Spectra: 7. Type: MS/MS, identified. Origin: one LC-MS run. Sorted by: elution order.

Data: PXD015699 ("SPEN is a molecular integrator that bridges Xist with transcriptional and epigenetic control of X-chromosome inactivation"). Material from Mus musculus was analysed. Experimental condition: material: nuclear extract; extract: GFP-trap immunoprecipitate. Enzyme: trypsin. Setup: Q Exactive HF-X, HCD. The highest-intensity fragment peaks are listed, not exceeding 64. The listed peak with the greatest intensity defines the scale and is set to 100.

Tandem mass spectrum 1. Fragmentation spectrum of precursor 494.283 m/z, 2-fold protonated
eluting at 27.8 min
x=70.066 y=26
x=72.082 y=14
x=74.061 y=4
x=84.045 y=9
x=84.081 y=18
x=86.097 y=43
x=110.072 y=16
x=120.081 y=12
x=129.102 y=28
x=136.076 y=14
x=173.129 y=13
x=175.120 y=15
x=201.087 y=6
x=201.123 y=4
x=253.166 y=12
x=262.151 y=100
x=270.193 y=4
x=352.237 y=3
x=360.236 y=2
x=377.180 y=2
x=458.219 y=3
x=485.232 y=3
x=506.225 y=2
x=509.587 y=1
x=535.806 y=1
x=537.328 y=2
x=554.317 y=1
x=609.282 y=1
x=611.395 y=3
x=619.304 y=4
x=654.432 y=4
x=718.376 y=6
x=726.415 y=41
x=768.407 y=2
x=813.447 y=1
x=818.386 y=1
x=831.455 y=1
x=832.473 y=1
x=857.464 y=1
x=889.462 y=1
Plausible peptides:
#1 LRVLEDSR (99%)
Backbone bonds with an ion: 6 of 7
Protein match: Kinesin-like protein KIF2C (Kif2c, Q922S8)
Taxon: Mus musculus
Assigned peaks:
x=70.066 y=26 "unassigned"
x=72.082 y=14 "imm V"
x=74.061 y=4 "unassigned"
x=84.045 y=9 "imm E-18"
x=84.081 y=18 "unassigned"
x=86.097 y=43 "imm L/I"
x=110.072 y=16 "unassigned"
x=120.081 y=12 "unassigned"
x=129.102 y=28 "unassigned"
x=136.076 y=14 "unassigned"
x=173.129 y=13 "unassigned"
x=175.120 y=15 "y1"
x=201.087 y=6 "unassigned"
x=201.123 y=4 "unassigned"
x=253.166 y=12 "b2-17"
x=262.151 y=100 "y2"
x=270.193 y=4 "b2"
x=352.237 y=3 "b3-17"
x=360.236 y=2 "unassigned"
x=377.180 y=2 "y3"
x=458.219 y=3 "unassigned"
x=485.232 y=3 "unassigned"
x=506.225 y=2 "y4"
x=509.587 y=1 "unassigned"
x=535.806 y=1 "unassigned"
x=537.328 y=2 "unassigned"
x=554.317 y=1 "unassigned"
x=609.282 y=1 "unassigned"
x=611.395 y=3 "b5"
x=619.304 y=4 "y5"
x=654.432 y=4 "unassigned"
x=718.376 y=6 "y6"
x=726.415 y=41 "b6"
x=768.407 y=2 "unassigned"
x=813.447 y=1 "b7"
x=818.386 y=1 "unassigned"
x=831.455 y=1 "unassigned"
x=832.473 y=1 "unassigned"
x=857.464 y=1 "unassigned"
x=889.462 y=1 "unassigned"

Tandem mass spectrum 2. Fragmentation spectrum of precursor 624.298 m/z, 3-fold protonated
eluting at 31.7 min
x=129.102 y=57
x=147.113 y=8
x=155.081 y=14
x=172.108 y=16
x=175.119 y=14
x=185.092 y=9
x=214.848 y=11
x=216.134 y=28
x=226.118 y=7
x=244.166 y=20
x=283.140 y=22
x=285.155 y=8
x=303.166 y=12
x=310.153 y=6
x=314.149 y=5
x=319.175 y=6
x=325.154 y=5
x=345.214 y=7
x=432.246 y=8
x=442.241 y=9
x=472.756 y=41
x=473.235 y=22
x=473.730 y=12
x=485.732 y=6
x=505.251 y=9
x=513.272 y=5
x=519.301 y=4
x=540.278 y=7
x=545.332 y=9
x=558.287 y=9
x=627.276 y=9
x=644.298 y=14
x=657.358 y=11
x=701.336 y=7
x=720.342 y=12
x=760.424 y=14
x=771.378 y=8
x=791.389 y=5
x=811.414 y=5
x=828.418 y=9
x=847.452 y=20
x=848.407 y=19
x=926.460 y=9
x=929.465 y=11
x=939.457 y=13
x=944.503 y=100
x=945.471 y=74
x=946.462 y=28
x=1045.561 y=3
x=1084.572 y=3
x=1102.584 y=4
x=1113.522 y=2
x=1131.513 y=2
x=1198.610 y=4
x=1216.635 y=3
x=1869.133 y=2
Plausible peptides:
#1 DSKNQAPGQPGASQWGSR (90%)
Backbone bonds with an ion: 8 of 17
Protein match: DAZ-associated protein 1 (Dazap1, Q9JII5)
Taxon: Mus musculus
Assigned peaks:
x=129.102 y=57 "unassigned"
x=147.113 y=8 "unassigned"
x=155.081 y=14 "unassigned"
x=172.108 y=16 "unassigned"
x=175.119 y=14 "y1"
x=185.092 y=9 "unassigned"
x=214.848 y=11 "unassigned"
x=216.134 y=28 "unassigned"
x=226.118 y=7 "unassigned"
x=244.166 y=20 "unassigned"
x=283.140 y=22 "internal PGQ"
x=285.155 y=8 "unassigned"
x=303.166 y=12 "a3"
x=310.153 y=6 "unassigned"
x=314.149 y=5 "b6-17^2"
x=319.175 y=6 "y3"
x=325.154 y=5 "unassigned"
x=345.214 y=7 "unassigned"
x=432.246 y=8 "unassigned"
x=442.241 y=9 "internal KNQA"
x=472.756 y=41 "unassigned"
x=473.235 y=22 "y9^2"
x=473.730 y=12 "unassigned"
x=485.732 y=6 "unassigned"
x=505.251 y=9 "y4"
x=513.272 y=5 "unassigned"
x=519.301 y=4 "unassigned"
x=540.278 y=7 "unassigned"
x=545.332 y=9 "unassigned"
x=558.287 y=9 "unassigned"
x=627.276 y=9 "b6-17"
x=644.298 y=14 "b6"
x=657.358 y=11 "unassigned"
x=701.336 y=7 "unassigned"
x=720.342 y=12 "y6"
x=760.424 y=14 "unassigned"
x=771.378 y=8 "unassigned"
x=791.389 y=5 "y7"
x=811.414 y=5 "unassigned"
x=828.418 y=9 "unassigned"
x=847.452 y=20 "unassigned"
x=848.407 y=19 "y8"
x=926.460 y=9 "unassigned"
x=929.465 y=11 "unassigned"
x=939.457 y=13 "unassigned"
x=944.503 y=100 "unassigned"
x=945.471 y=74 "y9"
x=946.462 y=28 "unassigned"
x=1045.561 y=3 "unassigned"
x=1084.572 y=3 "unassigned"
x=1102.584 y=4 "unassigned"
x=1113.522 y=2 "y11-17"
x=1131.513 y=2 "unassigned"
x=1198.610 y=4 "unassigned"
x=1216.635 y=3 "unassigned"
x=1869.133 y=2 "unassigned"
Probable co-eluting peptide: SKSPASVNGTPSSQLSTPK, 3+, precursor 624.99. Ions: 147.113 (y1) | 216.134 (b2) | 244.166 (y2) | 345.214 (y3) | 432.246 (y4) | 545.332 (y5) | 657.358 (b7) | 760.424 (y7) | 1045.561 (y10) | 1102.584 (y11)

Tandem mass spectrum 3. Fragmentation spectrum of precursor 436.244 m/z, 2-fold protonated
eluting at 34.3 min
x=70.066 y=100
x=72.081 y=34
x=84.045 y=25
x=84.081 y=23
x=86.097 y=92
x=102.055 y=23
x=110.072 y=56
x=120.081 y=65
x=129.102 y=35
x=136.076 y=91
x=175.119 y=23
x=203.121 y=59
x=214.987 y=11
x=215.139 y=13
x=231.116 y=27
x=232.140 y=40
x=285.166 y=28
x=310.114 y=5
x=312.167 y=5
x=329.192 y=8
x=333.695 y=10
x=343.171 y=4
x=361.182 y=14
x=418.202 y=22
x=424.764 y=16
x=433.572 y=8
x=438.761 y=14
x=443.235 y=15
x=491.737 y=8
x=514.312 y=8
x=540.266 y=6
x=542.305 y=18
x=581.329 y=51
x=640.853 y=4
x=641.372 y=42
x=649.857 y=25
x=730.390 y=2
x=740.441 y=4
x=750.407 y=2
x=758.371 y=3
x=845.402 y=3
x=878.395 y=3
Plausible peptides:
#1 MVVVNPGR (99%)
Backbone bonds with an ion: 7 of 7
Protein match: SWI/SNF-related matrix-associated actin-dependent regulator of chromatin subfamily A-like protein 1 (Smarcal1, Q8BJL0)
Taxon: Mus musculus
Assigned peaks:
x=70.066 y=100 "imm P"
x=72.081 y=34 "imm V"
x=84.045 y=25 "unassigned"
x=84.081 y=23 "unassigned"
x=86.097 y=92 "unassigned"
x=102.055 y=23 "unassigned"
x=110.072 y=56 "unassigned"
x=120.081 y=65 "unassigned"
x=129.102 y=35 "unassigned"
x=136.076 y=91 "unassigned"
x=175.119 y=23 "y1"
x=203.121 y=59 "a2"
x=214.987 y=11 "unassigned"
x=215.139 y=13 "unassigned"
x=231.116 y=27 "b2"
x=232.140 y=40 "y2"
x=285.166 y=28 "unassigned"
x=310.114 y=5 "unassigned"
x=312.167 y=5 "y3-17"
x=329.192 y=8 "y3"
x=333.695 y=10 "unassigned"
x=343.171 y=4 "unassigned"
x=361.182 y=14 "unassigned"
x=418.202 y=22 "unassigned"
x=424.764 y=16 "unassigned"
x=433.572 y=8 "unassigned"
x=438.761 y=14 "unassigned"
x=443.235 y=15 "y4"
x=491.737 y=8 "unassigned"
x=514.312 y=8 "unassigned"
x=540.266 y=6 "unassigned"
x=542.305 y=18 "y5"
x=581.329 y=51 "unassigned"
x=640.853 y=4 "unassigned"
x=641.372 y=42 "y6"
x=649.857 y=25 "unassigned"
x=730.390 y=2 "unassigned"
x=740.441 y=4 "y7"
x=750.407 y=2 "unassigned"
x=758.371 y=3 "unassigned"
x=845.402 y=3 "unassigned"
x=878.395 y=3 "unassigned"

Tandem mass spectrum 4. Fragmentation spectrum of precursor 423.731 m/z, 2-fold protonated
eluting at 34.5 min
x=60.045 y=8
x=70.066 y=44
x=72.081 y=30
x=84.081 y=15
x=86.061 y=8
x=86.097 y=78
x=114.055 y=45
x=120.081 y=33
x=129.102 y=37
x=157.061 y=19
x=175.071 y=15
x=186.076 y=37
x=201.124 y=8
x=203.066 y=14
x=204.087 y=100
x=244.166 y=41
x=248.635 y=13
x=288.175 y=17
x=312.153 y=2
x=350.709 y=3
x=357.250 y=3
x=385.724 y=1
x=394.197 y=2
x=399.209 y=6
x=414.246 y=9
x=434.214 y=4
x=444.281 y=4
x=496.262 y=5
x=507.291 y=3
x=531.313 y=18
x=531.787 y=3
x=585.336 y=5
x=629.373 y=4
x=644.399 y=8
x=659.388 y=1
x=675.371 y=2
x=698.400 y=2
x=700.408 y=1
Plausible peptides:
#1 SDISSLPK (99%)
Backbone bonds with an ion: 5 of 7
Assigned peaks:
x=60.045 y=8 "a1"
x=70.066 y=44 "imm P"
x=72.081 y=30 "unassigned"
x=84.081 y=15 "imm K-17"
x=86.061 y=8 "unassigned"
x=86.097 y=78 "imm L/I"
x=114.055 y=45 "unassigned"
x=120.081 y=33 "unassigned"
x=129.102 y=37 "y1-18"
x=157.061 y=19 "unassigned"
x=175.071 y=15 "a2"
x=186.076 y=37 "unassigned"
x=201.124 y=8 "unassigned"
x=203.066 y=14 "b2"
x=204.087 y=100 "unassigned"
x=244.166 y=41 "y2"
x=248.635 y=13 "unassigned"
x=288.175 y=17 "unassigned"
x=312.153 y=2 "unassigned"
x=350.709 y=3 "unassigned"
x=357.250 y=3 "y3"
x=385.724 y=1 "unassigned"
x=394.197 y=2 "unassigned"
x=399.209 y=6 "unassigned"
x=414.246 y=9 "unassigned"
x=434.214 y=4 "unassigned"
x=444.281 y=4 "y4"
x=496.262 y=5 "unassigned"
x=507.291 y=3 "unassigned"
x=531.313 y=18 "y5"
x=531.787 y=3 "unassigned"
x=585.336 y=5 "unassigned"
x=629.373 y=4 "unassigned"
x=644.399 y=8 "y6"
x=659.388 y=1 "unassigned"
x=675.371 y=2 "unassigned"
x=698.400 y=2 "unassigned"
x=700.408 y=1 "unassigned"

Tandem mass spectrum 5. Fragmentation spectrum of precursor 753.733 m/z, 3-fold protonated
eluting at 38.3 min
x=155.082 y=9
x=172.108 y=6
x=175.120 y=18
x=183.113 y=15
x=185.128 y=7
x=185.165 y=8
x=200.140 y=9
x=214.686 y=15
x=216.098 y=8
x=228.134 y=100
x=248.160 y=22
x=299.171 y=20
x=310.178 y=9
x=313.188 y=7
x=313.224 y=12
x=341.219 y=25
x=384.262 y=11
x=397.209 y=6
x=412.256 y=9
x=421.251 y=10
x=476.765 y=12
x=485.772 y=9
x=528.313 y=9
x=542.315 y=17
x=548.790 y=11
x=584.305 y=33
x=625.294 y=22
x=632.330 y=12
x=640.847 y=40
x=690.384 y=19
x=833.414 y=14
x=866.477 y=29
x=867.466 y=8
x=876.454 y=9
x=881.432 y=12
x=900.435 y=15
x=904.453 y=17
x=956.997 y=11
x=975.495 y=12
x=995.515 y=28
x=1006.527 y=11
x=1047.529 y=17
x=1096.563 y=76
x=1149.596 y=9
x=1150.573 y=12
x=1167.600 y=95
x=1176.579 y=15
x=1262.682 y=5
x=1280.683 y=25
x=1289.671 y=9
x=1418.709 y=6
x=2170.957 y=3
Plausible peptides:
#1 REEVKAKEIESEEQNLVTK (90%)
Backbone bonds with an ion: 7 of 18
Protein match: Delta(14)-sterol reductase LBR (Lbr, Q3U9G9)
Taxon: Mus musculus
Assigned peaks:
x=155.082 y=9 "unassigned"
x=172.108 y=6 "unassigned"
x=175.120 y=18 "unassigned"
x=183.113 y=15 "unassigned"
x=185.128 y=7 "unassigned"
x=185.165 y=8 "unassigned"
x=200.140 y=9 "unassigned"
x=214.686 y=15 "unassigned"
x=216.098 y=8 "unassigned"
x=228.134 y=100 "unassigned"
x=248.160 y=22 "y2"
x=299.171 y=20 "unassigned"
x=310.178 y=9 "unassigned"
x=313.188 y=7 "unassigned"
x=313.224 y=12 "unassigned"
x=341.219 y=25 "unassigned"
x=384.262 y=11 "unassigned"
x=397.209 y=6 "unassigned"
x=412.256 y=9 "unassigned"
x=421.251 y=10 "b7^2"
x=476.765 y=12 "b8-18^2"
x=485.772 y=9 "b8^2"
x=528.313 y=9 "unassigned"
x=542.315 y=17 "b9^2"
x=548.790 y=11 "unassigned"
x=584.305 y=33 "unassigned"
x=625.294 y=22 "unassigned"
x=632.330 y=12 "unassigned"
x=640.847 y=40 "unassigned"
x=690.384 y=19 "unassigned"
x=833.414 y=14 "unassigned"
x=866.477 y=29 "unassigned"
x=867.466 y=8 "unassigned"
x=876.454 y=9 "unassigned"
x=881.432 y=12 "unassigned"
x=900.435 y=15 "b15^2"
x=904.453 y=17 "unassigned"
x=956.997 y=11 "b16^2"
x=975.495 y=12 "unassigned"
x=995.515 y=28 "unassigned"
x=1006.527 y=11 "b17^2"
x=1047.529 y=17 "y9"
x=1096.563 y=76 "unassigned"
x=1149.596 y=9 "unassigned"
x=1150.573 y=12 "unassigned"
x=1167.600 y=95 "unassigned"
x=1176.579 y=15 "y10"
x=1262.682 y=5 "unassigned"
x=1280.683 y=25 "unassigned"
x=1289.671 y=9 "y11"
x=1418.709 y=6 "y12"
x=2170.957 y=3 "unassigned"
Probable co-eluting peptide: GAVIATELKNNSYK, 2+, precursor 754.41. Ions: 228.134 (b3) | 310.178 (y2) | 341.219 (b4) | 397.209 (y3) | 412.256 (b5) | 625.294 (y5) | 866.477 (y7) | 995.515 (y8) | 1096.563 (y9) | 1167.600 (y10)

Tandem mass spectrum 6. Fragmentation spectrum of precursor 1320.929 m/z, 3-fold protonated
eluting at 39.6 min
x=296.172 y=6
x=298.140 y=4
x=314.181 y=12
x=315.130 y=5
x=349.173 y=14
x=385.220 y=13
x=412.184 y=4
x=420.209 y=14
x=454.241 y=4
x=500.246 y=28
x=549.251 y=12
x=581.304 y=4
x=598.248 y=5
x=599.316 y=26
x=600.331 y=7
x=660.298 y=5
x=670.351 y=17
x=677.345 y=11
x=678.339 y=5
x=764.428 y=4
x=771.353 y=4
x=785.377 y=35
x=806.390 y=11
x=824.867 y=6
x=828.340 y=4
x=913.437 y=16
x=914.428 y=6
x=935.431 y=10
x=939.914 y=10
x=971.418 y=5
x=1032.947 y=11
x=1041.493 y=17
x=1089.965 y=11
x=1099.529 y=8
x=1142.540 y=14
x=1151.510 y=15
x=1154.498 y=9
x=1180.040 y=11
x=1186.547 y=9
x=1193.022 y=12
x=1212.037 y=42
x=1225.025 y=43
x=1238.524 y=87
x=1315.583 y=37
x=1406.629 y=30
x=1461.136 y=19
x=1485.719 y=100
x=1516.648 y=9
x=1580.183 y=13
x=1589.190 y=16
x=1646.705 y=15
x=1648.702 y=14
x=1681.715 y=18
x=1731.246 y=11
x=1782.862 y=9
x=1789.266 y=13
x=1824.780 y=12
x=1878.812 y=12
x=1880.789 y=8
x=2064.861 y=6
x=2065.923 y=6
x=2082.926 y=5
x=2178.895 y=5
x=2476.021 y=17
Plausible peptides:
#1 GKQADVADQQTTELPAENGETENQSPASEEEKEAKSD (99%)
Backbone bonds with an ion: 24 of 36
Protein match: Non-histone chromosomal protein HMG-14 (Hmgn1, P18608)
Taxon: Mus musculus
Assigned peaks:
x=296.172 y=6 "b3-18"
x=298.140 y=4 "internal PAE"
x=314.181 y=12 "b3"
x=315.130 y=5 "internal QAD"
x=349.173 y=14 "y3"
x=385.220 y=13 "b4"
x=412.184 y=4 "internal PAEN"
x=420.209 y=14 "y4"
x=454.241 y=4 "unassigned"
x=500.246 y=28 "b5"
x=549.251 y=12 "y5"
x=581.304 y=4 "b6-18"
x=598.248 y=5 "internal PAENGE"
x=599.316 y=26 "b6"
x=600.331 y=7 "unassigned"
x=660.298 y=5 "y12^2"
x=670.351 y=17 "b7"
x=677.345 y=11 "y6"
x=678.339 y=5 "unassigned"
x=764.428 y=4 "unassigned"
x=771.353 y=4 "unassigned"
x=785.377 y=35 "b8"
x=806.390 y=11 "y7"
x=824.867 y=6 "y15^2"
x=828.340 y=4 "unassigned"
x=913.437 y=16 "b9"
x=914.428 y=6 "unassigned"
x=935.431 y=10 "y8"
x=939.914 y=10 "y17^2"
x=971.418 y=5 "unassigned"
x=1032.947 y=11 "y19^2"
x=1041.493 y=17 "b10"
x=1089.965 y=11 "y20^2"
x=1099.529 y=8 "unassigned"
x=1142.540 y=14 "b11"
x=1151.510 y=15 "y10"
x=1154.498 y=9 "y21^2"
x=1180.040 y=11 "unassigned"
x=1186.547 y=9 "unassigned"
x=1193.022 y=12 "unassigned"
x=1212.037 y=42 "unassigned"
x=1225.025 y=43 "unassigned"
x=1238.524 y=87 "y23^2"
x=1315.583 y=37 "unassigned"
x=1406.629 y=30 "y13"
x=1461.136 y=19 "unassigned"
x=1485.719 y=100 "b14"
x=1516.648 y=9 "unassigned"
x=1580.183 y=13 "y29-17^2"
x=1589.190 y=16 "unassigned"
x=1646.705 y=15 "unassigned"
x=1648.702 y=14 "y15"
x=1681.715 y=18 "y31^2"
x=1731.246 y=11 "y32^2"
x=1782.862 y=9 "b17"
x=1789.266 y=13 "unassigned"
x=1824.780 y=12 "unassigned"
x=1878.812 y=12 "y17"
x=1880.789 y=8 "unassigned"
x=2064.861 y=6 "y19"
x=2065.923 y=6 "b20-17"
x=2082.926 y=5 "b20"
x=2178.895 y=5 "y20"
x=2476.021 y=17 "y23"

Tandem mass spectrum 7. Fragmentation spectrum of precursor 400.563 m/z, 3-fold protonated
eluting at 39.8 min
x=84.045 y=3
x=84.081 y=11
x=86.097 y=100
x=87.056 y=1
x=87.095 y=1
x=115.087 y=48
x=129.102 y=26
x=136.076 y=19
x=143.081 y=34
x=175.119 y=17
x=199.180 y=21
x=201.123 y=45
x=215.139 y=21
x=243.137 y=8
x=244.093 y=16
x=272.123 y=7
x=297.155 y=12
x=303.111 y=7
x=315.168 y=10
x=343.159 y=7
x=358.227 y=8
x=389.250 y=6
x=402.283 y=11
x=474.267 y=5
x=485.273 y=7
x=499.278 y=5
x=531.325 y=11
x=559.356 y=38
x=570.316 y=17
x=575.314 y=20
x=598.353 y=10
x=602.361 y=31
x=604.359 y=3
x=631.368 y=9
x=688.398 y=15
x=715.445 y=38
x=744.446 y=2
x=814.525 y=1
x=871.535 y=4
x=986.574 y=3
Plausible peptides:
#1 AAADGVLAEVRK (99%)
Backbone bonds with an ion: 7 of 11
Protein match: Programmed cell death protein 7 (Pdcd7, Q9WTY1)
Taxon: Mus musculus
Assigned peaks:
x=84.045 y=3 "imm E-18"
x=84.081 y=11 "imm K-17"
x=86.097 y=100 "imm L/I"
x=87.056 y=1 "unassigned"
x=87.095 y=1 "unassigned"
x=115.087 y=48 "a2"
x=129.102 y=26 "y1-18"
x=136.076 y=19 "unassigned"
x=143.081 y=34 "b2"
x=175.119 y=17 "unassigned"
x=199.180 y=21 "unassigned"
x=201.123 y=45 "unassigned"
x=215.139 y=21 "unassigned"
x=243.137 y=8 "unassigned"
x=244.093 y=16 "internal ADG"
x=272.123 y=7 "internal DGV"
x=297.155 y=12 "unassigned"
x=303.111 y=7 "unassigned"
x=315.168 y=10 "unassigned"
x=343.159 y=7 "internal ADGV"
x=358.227 y=8 "y6^2"
x=389.250 y=6 "unassigned"
x=402.283 y=11 "y3"
x=474.267 y=5 "unassigned"
x=485.273 y=7 "y9-17^2"
x=499.278 y=5 "unassigned"
x=531.325 y=11 "y4"
x=559.356 y=38 "unassigned"
x=570.316 y=17 "unassigned"
x=575.314 y=20 "unassigned"
x=598.353 y=10 "unassigned"
x=602.361 y=31 "y5"
x=604.359 y=3 "unassigned"
x=631.368 y=9 "unassigned"
x=688.398 y=15 "unassigned"
x=715.445 y=38 "y6"
x=744.446 y=2 "unassigned"
x=814.525 y=1 "unassigned"
x=871.535 y=4 "y8"
x=986.574 y=3 "y9"